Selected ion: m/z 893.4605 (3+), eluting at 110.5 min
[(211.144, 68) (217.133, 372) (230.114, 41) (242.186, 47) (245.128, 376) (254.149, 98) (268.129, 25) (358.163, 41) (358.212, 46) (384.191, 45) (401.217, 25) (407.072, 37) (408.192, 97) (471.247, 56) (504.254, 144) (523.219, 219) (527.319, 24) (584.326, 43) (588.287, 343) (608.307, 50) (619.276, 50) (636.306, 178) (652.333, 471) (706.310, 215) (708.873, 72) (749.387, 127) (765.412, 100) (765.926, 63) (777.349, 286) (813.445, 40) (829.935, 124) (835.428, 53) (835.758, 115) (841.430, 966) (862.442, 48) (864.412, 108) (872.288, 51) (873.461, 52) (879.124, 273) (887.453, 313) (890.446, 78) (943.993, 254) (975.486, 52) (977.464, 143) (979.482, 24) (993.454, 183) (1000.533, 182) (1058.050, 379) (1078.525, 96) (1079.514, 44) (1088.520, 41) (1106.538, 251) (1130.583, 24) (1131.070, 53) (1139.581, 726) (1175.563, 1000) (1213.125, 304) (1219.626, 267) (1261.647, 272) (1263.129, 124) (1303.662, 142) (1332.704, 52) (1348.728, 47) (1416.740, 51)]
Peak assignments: y4+ (504.254) | y5+ +D (619.276) | y6+ +S (706.310) | y7+ +A (777.349) | y9+ +SL (977.464) | y10+ +T (1078.525) | y11+ +P (1175.563) | y11++ (588.287) | y12+ +K (1303.662) | y12++ (652.333) | y13+ +I (1416.740) | y13++ (708.873) | y14++ +L (765.412) | y15++ +E (829.935) | y16++ +D (887.453) | y17++ +L (943.993) | y18++ +L (1000.533) | y19++ +D (1058.050) | y20++ +Y (1139.581) | y21++ +F (1213.125) | y22++ +P (1261.647) | y22+++ (841.430) | b2+ +[Carbamyl]-LP (254.149) | b3+ +F (401.217) | y20-H2O++ (1130.583) | y20-NH3++ (1131.070) | internal-PF-CO (217.133) | internal-IK (242.186) | internal-PF (245.128) | internal-LDE (358.163) | internal-PFY (408.192) | internal-LLDE (471.247) | internal-PFYD (523.219) | internal-PFYDL (636.306) | internal-PFYDLL (749.387)
Top hit: [Carbamyl]-LPFYDLLDELIKPTSLASDNSQR
Probability correct: 99%
Not ruled out: none
Elemental formula: C119H188N30O40; Theoretical neutral mass: 2677.3599 Da; Intensity explained: 78%; Species: Homo sapiens; Precursor neutral mass: 2677.360 Da; Residues whose order the peaks leave open: S15-L16, N20-R23

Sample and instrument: The material is from Homo sapiens. Digestion enzyme: trypsin. Precursors were fragmented using HCD.